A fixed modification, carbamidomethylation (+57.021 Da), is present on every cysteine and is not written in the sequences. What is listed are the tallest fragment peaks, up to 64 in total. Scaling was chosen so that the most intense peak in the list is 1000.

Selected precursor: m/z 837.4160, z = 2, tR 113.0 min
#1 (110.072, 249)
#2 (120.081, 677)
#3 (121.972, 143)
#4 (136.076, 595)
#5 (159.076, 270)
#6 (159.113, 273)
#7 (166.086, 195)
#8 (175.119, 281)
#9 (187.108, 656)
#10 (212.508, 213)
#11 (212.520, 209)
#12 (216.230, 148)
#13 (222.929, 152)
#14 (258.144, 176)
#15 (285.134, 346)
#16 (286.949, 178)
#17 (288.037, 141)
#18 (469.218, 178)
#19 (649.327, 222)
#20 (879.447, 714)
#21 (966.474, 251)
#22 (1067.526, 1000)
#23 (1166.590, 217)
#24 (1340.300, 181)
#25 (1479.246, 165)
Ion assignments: imm. F = 120.081, imm. Y = 136.076, int. AS = 159.076, a2+ = 159.113, y1+ = 175.119, b2+ = 187.108, b3+ = 258.144, y7+ = 879.447, y8+ = 966.474, y9+ = 1067.526, y10+ = 1166.590
Peptide call: SVASYVTSPQGFQFR [almost certain]
Theoretical neutral mass: 1672.8209 Da; Precursor mass error: -2.1 ppm; Share of listed intensity explained: 65%; Bond coverage: 7 of 14; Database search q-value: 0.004; From protein: Basement membrane-specific heparan sulfate proteoglycan core protein (HSPG2, P98160); Residues: 173-187; Organism: Homo sapiens; Precursor neutral mass: 1672.817 Da

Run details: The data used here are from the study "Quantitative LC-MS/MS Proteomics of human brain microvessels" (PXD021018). Organism: Homo sapiens. Sample details: material: brain microvessels; extract: tryptic peptides (FASP). The digestion used trypsin. Fragment spectra were generated by HCD and measured on Q Exactive HF.